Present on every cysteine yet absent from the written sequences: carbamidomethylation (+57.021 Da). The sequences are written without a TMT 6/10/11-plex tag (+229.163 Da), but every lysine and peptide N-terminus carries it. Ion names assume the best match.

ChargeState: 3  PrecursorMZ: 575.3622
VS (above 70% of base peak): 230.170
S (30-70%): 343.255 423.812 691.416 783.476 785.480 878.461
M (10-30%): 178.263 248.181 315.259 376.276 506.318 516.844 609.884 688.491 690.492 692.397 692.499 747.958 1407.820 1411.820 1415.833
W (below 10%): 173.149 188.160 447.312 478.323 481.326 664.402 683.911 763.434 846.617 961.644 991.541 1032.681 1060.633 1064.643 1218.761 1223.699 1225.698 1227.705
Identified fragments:
376.276: y1 +K
846.617: y3 +LK
423.812: y3++
961.644: y4 +D
481.326: y4++
1032.681: y5 +A
516.844: y5++
1218.761: y6 +W
609.884: y6++
691.416: y7++ +Y
343.255: b1 +L
506.318: b2 +Y
692.397: b3 +W
763.434: b4 +A
878.461: b5 +D
991.541: b6 +L
315.259: a1
478.323: a2
664.402: a3
230.170: cleaved tag
Putative IDs:
* LYWADLKK (confidence 99%)
Formula: C75[13C]12H137N14[15N]3O18 | Residues the ladder does not order: none

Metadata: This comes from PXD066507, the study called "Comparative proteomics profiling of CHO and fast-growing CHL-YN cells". Source species: Cricetulus griseus. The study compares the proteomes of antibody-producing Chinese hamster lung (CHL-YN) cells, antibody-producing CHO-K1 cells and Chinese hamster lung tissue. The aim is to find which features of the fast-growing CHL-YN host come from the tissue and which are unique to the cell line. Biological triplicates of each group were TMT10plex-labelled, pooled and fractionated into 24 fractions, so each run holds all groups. RIPA lysis, DTT/iodoacetamide, SP3 cleanup, on-bead trypsin digestion, TMT10plex labelling, pooling, basic reversed-phase fractionation into 24 fractions; nanoLC C18 90 min gradient, Orbitrap Fusion Lumos, data-dependent top-15 HCD MS2. Cleavage enzyme: trypsin. Which instrument and fragmentation? Orbitrap Fusion Lumos and HCD.